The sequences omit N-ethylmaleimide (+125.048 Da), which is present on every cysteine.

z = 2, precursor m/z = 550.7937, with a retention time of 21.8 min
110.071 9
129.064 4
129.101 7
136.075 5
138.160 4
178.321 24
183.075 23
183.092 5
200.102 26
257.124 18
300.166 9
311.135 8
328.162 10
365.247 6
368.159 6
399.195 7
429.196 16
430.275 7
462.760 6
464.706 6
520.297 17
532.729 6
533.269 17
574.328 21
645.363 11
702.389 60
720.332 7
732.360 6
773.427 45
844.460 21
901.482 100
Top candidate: AQGAAGAGSLAAR
Reliability: confident
Modifications: none
Theoretical neutral mass: 1099.5734 Da
Bond coverage: 7 of 12
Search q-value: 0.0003
Neutral mass: 1099.573 Da
Ions assigned: 430.275 -> y4 | 574.328 -> y6 | 645.363 -> y7 | 702.389 -> y8 | 773.427 -> y9 | 844.460 -> y10 | 901.482 -> y11 | 200.102 -> b2 | 257.124 -> b3 | 328.162 -> b4 | 399.195 -> b5 | 300.166 -> y3-NH3 | 183.075 -> b2-NH3 | 311.135 -> b4-NH3 | 129.064 -> internal GA

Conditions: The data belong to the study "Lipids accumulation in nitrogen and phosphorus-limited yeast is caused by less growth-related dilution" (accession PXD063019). The study covers Yarrowia lipolytica and Rhodotorula toruloides. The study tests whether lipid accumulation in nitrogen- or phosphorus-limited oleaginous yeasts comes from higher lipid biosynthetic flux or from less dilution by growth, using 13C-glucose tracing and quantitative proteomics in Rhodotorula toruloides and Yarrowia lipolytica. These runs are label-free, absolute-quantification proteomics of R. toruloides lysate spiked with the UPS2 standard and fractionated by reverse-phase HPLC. Cryomilled cells lysed in SDS, reduced, NEM-alkylated, methanol-chloroform precipitated, UPS2 spiked, LysC/trypsin digested, medium-pH reverse-phase fractionated into 24 fractions; label-free DDA on nLC-1200 with Orbitrap Fusion Lumos, 90-min gradient. The sample: strain: IFO0880; material: cells; method: label-free data-dependent acquisition, Orbitrap Fusion Lumos. Protease used: trypsin. The spectra were recorded with HCD fragmentation.